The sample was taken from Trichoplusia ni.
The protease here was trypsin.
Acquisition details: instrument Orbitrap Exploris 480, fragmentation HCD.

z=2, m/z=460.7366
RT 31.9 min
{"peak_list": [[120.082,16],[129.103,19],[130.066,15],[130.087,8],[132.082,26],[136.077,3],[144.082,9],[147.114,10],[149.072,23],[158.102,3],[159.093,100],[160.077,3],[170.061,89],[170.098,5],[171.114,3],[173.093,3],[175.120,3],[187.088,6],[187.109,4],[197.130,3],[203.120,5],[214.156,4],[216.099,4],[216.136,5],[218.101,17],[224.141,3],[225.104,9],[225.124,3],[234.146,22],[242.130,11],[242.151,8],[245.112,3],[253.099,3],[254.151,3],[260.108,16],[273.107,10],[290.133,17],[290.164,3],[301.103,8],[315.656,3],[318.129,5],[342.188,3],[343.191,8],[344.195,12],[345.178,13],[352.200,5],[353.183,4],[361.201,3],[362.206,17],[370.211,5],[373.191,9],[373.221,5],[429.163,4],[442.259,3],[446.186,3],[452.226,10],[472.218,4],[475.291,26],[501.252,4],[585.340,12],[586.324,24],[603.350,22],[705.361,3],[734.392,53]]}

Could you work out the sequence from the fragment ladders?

The precursor is at m/z 460.7366, its charge is 2+, and its neutral mass is 919.459 Da.

From the C-terminus, the y series, with water plus one proton (19.018) as its origin:
y1 147.114: +128.096 = K
y2 234.146: +87.032 = S
y3 362.206: +128.060 = Q
y4 475.291: +113.085 = L/I
y5 603.350: +128.059 = Q
y6 734.392: +131.042 = M
From the end of the y ladder to the whole peptide (MH+): 186.07 = W

b ions: N-terminus first, starting mass one proton (1.007):
b2 318.129: +317.122 = possibly M + W
b3 446.186: +128.057 = Q

The match is WMQLQSK (calculated mass 919.459 Da). Note that the steps do not separate L from I.

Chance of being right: 99%
Interpreted peaks:
129.103: y1-H2O+
130.087: y1-NH3+
147.114: y1+
159.093: Imm-W
214.156: QL-CO internal
216.099: QS internal
216.136: y2-H2O+
234.146: y2+
242.151: QL internal
260.108: MQ internal
290.133: a2+
318.129: b2+
344.195: y3-H2O+
345.178: y3-NH3+
362.206: y3+
370.211: QLQ internal
373.191: MQL internal
429.163: b3-NH3+
446.186: b3+
452.226: parent-NH3++
475.291: y4+
501.252: MQLQ internal
585.340: y5-H2O+
586.324: y5-NH3+
603.350: y5+
734.392: y6+